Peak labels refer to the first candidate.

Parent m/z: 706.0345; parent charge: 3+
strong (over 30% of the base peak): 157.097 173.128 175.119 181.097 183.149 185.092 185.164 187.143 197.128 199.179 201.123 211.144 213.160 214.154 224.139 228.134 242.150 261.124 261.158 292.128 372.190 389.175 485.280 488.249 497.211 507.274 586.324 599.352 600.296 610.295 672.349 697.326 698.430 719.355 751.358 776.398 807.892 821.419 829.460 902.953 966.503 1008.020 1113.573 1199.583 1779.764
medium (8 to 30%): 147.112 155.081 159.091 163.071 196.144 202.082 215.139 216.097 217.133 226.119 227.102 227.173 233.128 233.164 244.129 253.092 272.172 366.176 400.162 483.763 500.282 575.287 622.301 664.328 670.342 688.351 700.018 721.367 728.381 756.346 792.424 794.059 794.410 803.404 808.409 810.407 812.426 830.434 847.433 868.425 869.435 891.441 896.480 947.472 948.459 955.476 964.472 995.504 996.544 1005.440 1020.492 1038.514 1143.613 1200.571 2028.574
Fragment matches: y1 at 175.12, y4 at 507.27, y5 at 622.30, y6 at 721.37, y7 at 868.43, y8 at 955.48, y10 at 1199.58, y10++ at 600.30, y13++ at 751.36, y14++ at 807.89, b2 at 242.15, y13-CH4SO++ at 719.36, b2-H2O at 224.14, b3-NH3 at 372.19, b4-NH3 at 485.28, b6-H2O at 698.43, b9-H2O at 996.54, b10-H2O at 1143.61, a2 at 214.15, parent-H2O+++ at 700.02
Top candidate: QLFLITNSPFSFVDKGM[Oxidation]R
Posterior probability: 99%
Modifications: oxidation on M17 | Elemental formula: C97H150N24O27S | Calculated mass: 2115.0823 Da | Matched intensity: 22% | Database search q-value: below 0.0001 | Source protein: 5'-nucleotidase domain-containing protein 2 (NT5DC2, Q9H857) | Location: 263-280 | Measured neutral mass: 2115.082 Da | Residues the ladder does not order: Q1-L2, F3-L4, T6-S8, P9-F10, K15-M17

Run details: The sample material stems from Homo sapiens. Sample conditions: strain: HEK293; material: cell lysate; extract: GFP-Trap affinity pull-down. Digestion enzyme: trypsin. Measured on Q Exactive HF-X (HCD).